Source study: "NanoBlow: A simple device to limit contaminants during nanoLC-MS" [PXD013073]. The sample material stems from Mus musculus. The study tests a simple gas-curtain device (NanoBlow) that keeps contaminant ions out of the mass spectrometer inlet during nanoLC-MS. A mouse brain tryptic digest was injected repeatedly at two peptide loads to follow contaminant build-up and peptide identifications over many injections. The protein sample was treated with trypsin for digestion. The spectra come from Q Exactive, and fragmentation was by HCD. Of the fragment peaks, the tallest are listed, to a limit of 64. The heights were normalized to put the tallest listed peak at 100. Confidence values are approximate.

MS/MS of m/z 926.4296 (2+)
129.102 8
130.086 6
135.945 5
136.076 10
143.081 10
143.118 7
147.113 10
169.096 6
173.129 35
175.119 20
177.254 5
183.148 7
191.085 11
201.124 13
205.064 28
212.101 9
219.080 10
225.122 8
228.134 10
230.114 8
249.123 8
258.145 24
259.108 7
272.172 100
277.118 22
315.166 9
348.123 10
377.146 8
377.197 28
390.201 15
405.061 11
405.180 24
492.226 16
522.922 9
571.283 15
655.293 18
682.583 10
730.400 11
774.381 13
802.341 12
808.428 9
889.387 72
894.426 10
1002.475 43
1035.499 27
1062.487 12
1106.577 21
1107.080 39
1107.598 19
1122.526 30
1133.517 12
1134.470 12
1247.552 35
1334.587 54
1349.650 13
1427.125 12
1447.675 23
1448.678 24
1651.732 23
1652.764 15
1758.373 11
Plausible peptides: {"TVGM(+15.99)LSNMISFYDMAR": "almost certain"}
Theoretical neutral mass: 1850.8365 Da
Intensity explained: 47%
Cleavages seen: 12 of 15
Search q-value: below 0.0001
Protein: V-type proton ATPase catalytic subunit A (Atp6v1a, P50516)
Residues: 537-552
Observed mass: 1850.845 Da
Labelled peaks: Imm-Y = 136.08, a2 = 173.13, y1 = 175.12, b2 = 201.12, int. GM(+15.99) = 205.06, b3 = 258.15, int. LSN = 315.17, y3 = 377.20, b4 = 405.18, y4 = 492.23, y5 = 655.29, y7 = 889.39, parent-64^2 = 894.43, y8 = 1002.48, y9 = 1133.52, y10 = 1247.55, y11 = 1334.59, y12 = 1447.68, y12 13C = 1448.68, y14 = 1651.73